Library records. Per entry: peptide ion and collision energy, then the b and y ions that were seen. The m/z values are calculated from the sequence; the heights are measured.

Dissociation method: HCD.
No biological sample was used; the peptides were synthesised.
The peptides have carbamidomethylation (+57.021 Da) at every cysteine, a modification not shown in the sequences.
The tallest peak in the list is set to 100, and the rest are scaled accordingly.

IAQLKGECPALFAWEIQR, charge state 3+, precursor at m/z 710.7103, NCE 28
175.119 : 11 (y1)
185.128 : 9 (b2)
303.178 : 9 (y2)
313.187 : 19 (b3)
366.195 : 6 (y5²⁺)
401.714 : 1 (y6²⁺)
416.262 : 19 (y3)
426.271 : 7 (b4)
450.734 : 12 (b8²⁺)
475.248 : 2 (y7²⁺)
499.260 : 17 (b9²⁺)
531.790 : 2 (y8²⁺)
534.779 : 45 (b10²⁺)
545.304 : 34 (y4)
554.366 : 2 (b5)
591.321 : 13 (b11²⁺)
611.388 : 2 (b6)
615.835 : 4 (y10²⁺)
664.855 : 5 (b12²⁺)
700.374 : 3 (b13²⁺)
731.383 : 86 (y5)
740.430 : 6 (b7)
793.413 : 3 (b14²⁺)
802.421 : 82 (y6)
852.930 : 3 (y14²⁺)
900.461 : 32 (b8)
909.472 : 2 (y15²⁺)
949.489 : 100 (y7)
973.501 : 3 (y16²⁺)
997.514 : 2 (b9)
1009.020 : 3 (y17²⁺)
1062.573 : 34 (y8)
1068.551 : 32 (b10)
1133.610 : 4 (y9)
1181.635 : 17 (b11)
1230.663 : 5 (y10)
1328.703 : 2 (b12)
1399.740 : 4 (b13)
1576.758 : 2 (y13)

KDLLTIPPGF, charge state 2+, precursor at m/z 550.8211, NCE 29
166.086 : 6 (y1)
244.129 : 2 (b2)
320.160 : 17 (y3)
357.213 : 3 (b3)
391.245 : 4 (b7²⁺)
417.213 : 100 (y4)
470.297 : 5 (b4)
530.297 : 3 (y5)
571.345 : 6 (b5)
684.429 : 49 (b6)
781.482 : 7 (b7)
935.556 : 4 (b9)

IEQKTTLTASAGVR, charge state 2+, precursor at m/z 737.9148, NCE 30
175.119 : 18 (y1)
243.134 : 18 (b2)
371.193 : 27 (b3)
489.278 : 9 (y5)
499.287 : 6 (b4)
552.822 : 18 (y11²⁺)
560.315 : 18 (y6)
600.335 : 9 (b5)
616.852 : 36 (y12²⁺)
661.363 : 39 (y7)
681.373 : 18 (y13²⁺)
774.447 : 27 (y8)
875.495 : 48 (y9)
976.542 : 100 (y10)
1104.637 : 24 (y11)
1232.696 : 18 (y12)

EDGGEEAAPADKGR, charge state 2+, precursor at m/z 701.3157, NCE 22
232.140 : 3 (y2)
360.235 : 29 (y3)
488.162 : 8 (b5)
550.770 : 3 (y11²⁺)
579.281 : 100 (y12²⁺)
617.205 : 7 (b6)
636.794 : 14 (y13²⁺)
643.352 : 60 (y6)
688.242 : 14 (b7)
714.389 : 30 (y7)
759.279 : 26 (b8)
785.426 : 22 (y8)
914.469 : 12 (y9)
1042.396 : 16 (b11)

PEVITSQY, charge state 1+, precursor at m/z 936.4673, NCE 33
227.103 : 54 (b2)
310.140 : 7 (y2)
326.171 : 100 (b3)
397.172 : 4 (y3)
439.255 : 18 (b4)
498.219 : 2 (y4)
540.303 : 8 (b5)
627.335 : 4 (b6)
755.393 : 2 (b7)